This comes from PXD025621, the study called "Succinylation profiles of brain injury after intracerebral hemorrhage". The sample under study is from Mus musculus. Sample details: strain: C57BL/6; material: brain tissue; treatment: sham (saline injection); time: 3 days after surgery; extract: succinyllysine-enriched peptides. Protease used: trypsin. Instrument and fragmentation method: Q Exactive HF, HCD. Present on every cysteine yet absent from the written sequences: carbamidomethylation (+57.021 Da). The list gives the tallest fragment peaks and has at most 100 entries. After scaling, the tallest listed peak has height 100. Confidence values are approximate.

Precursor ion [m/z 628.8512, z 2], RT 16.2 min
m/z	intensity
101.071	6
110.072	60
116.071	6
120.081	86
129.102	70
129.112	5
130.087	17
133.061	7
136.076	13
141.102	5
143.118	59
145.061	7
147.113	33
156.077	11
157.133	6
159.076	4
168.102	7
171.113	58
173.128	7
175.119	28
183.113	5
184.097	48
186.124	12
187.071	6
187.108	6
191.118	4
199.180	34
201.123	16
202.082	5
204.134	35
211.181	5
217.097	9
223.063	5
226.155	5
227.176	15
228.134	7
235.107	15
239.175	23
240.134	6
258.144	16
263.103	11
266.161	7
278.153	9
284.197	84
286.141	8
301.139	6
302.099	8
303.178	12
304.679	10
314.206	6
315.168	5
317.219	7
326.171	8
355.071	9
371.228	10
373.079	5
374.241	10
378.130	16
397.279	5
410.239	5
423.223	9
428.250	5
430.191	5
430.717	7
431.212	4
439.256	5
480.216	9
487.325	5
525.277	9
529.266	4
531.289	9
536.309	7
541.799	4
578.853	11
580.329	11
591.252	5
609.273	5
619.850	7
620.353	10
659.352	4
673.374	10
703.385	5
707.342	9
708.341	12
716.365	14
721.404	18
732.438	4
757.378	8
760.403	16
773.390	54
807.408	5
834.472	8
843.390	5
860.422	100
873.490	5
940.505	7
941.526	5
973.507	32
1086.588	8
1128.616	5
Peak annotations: Imm-Q at 101.071 | Imm-R at 129.112 | a2 at 143.118 | b2 at 171.113 | y1 at 175.119 | int SGG at 202.082 | int LSG-H2O at 240.134 | int LSG at 258.144 | b3 at 284.197 | y2 at 303.178 | int LLS at 314.206 | int LSGG at 315.168 | int LLSG at 371.228 | b4 at 397.279 | y7^2+ at 430.717 | y3 at 531.289 | b10^2+ at 541.799 | precursor-H2O^2+ at 619.850 | precursor-H2O^2+ isotope at 620.353 | y4 at 659.352 | y5 at 716.365 | y6 at 773.390 | y7-NH3 at 843.390 | y7 at 860.422 | y8 at 973.507 | y9 at 1086.588
Possible sequences: {"GILLSGGQK[Succinyl]QR": "99%"}
Modifications: succinylation on K9
Error: -0.5 ppm
Intensity explained: 38%
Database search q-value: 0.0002
Taxon: Mus musculus